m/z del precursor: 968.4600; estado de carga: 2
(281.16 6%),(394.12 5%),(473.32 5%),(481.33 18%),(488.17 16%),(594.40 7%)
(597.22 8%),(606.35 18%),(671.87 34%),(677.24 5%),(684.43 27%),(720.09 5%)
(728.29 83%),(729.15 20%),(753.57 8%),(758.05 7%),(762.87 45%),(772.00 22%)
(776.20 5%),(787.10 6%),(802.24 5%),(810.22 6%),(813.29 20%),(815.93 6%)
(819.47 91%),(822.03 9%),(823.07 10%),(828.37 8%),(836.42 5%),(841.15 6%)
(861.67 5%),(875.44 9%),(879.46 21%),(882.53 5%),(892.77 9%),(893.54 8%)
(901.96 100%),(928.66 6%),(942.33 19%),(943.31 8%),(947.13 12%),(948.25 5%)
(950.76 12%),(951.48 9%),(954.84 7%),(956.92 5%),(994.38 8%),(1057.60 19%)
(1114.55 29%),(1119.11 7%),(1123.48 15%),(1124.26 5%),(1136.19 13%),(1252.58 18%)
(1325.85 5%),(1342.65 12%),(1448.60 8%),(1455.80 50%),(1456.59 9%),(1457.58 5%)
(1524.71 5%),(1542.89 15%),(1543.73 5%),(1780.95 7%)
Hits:
#1 [+229.1629]-EEPVEEDGPMLSLFD	confident, 99%
Calculated mass: 1934.9022 Da
Matched intensity: 34%
Backbone bonds with an ion: 10 of 14
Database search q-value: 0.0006
Protein: Large subunit ribosomal protein LP2 (PAPYR_6855, A0ABQ8UFR8)
Organism: Paratrimastix pyriformis
Measured neutral mass: 1934.905 Da
Order not shown by the fragments: E1-E2, P3-V4, P9-M10, F14-D15
Peak assignments:
ion	m/z
y(2)	281.16
y(3)	394.12
y(4)	481.33
y(5)	594.40
y(8)	879.46
y(9)	994.38
y(10)	1123.48
y(11)	1252.58
y(13)	1448.60
b(2)	488.17
b(4)	684.43
b(5)	813.29
b(6)	942.33
b(7)	1057.60
b(8)	1114.55
b(10)	1342.65
b(11)	1455.80
b(12)	1542.89
b(12)-18	1524.71
b(6) iso1	943.31
b(12) iso1	1543.73

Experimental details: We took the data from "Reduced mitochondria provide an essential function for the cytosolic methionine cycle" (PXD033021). Biological source: Paratrimastix pyriformis. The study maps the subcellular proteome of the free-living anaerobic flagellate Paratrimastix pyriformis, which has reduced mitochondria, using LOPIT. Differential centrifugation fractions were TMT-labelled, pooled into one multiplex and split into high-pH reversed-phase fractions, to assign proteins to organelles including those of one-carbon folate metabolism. The sample was digested using trypsin. Instrument used: Orbitrap Fusion. Fragmentation used: CID. Fragments were measured at unit resolution, so match them within 0.5 m/z.